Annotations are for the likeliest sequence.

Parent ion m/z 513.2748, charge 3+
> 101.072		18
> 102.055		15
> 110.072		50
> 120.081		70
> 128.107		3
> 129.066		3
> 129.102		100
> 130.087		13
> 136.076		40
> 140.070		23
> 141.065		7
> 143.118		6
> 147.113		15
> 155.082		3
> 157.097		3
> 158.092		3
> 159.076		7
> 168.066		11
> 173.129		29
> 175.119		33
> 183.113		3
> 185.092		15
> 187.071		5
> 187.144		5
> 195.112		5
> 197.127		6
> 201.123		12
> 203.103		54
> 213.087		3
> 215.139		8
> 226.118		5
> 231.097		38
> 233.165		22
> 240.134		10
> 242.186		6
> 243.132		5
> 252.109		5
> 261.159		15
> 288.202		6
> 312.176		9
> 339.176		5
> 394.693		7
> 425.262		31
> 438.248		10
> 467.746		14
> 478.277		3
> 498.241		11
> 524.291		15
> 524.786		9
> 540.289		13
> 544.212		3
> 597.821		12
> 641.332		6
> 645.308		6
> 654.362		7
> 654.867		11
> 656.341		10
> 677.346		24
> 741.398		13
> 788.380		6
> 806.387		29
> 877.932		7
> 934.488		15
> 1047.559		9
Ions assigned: 102.06 immonium E | 110.07 immonium H | 120.08 immonium F | 158.09 y(1)-NH3 | 175.12 y(1) | 203.10 a(2) | 213.09 b(2)-H2O | 215.14 int(EL-CO) | 231.10 b(2) | 233.17 int(LF-CO) | 242.19 int(LK) | 243.13 int(EL) | 261.16 int(LF) | 288.20 y(2) | 339.18 y(5)²⁺ | 394.69 y(6)-H2O²⁺ | 425.26 y(3) | 467.75 y(7)²⁺ | 524.29 y(8)²⁺ | 540.29 y(4) | 597.82 y(9)²⁺ | 654.36 y(10)²⁺ | 654.87 y(10)²⁺ isotope | 677.35 y(5) | 788.38 y(6)-H2O | 806.39 y(6) | 934.49 y(7) | 1047.56 y(8)
First choice: TELFLKEHDHLR
Conf.: firm
Mods: none; Molecular formula: C69H108N20O20; Calculated mass: 1536.8049 Da; Cleavages seen: 10 of 11

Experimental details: The sample material stems from Homo sapiens. The sample: strain: ZR-75-1; material: cultured breast cancer cells; health: breast carcinoma cell line; method: label-free LC-MS/MS, Q Exactive. Enzymatic digestion was performed using trypsin. Fragmentation mode: HCD.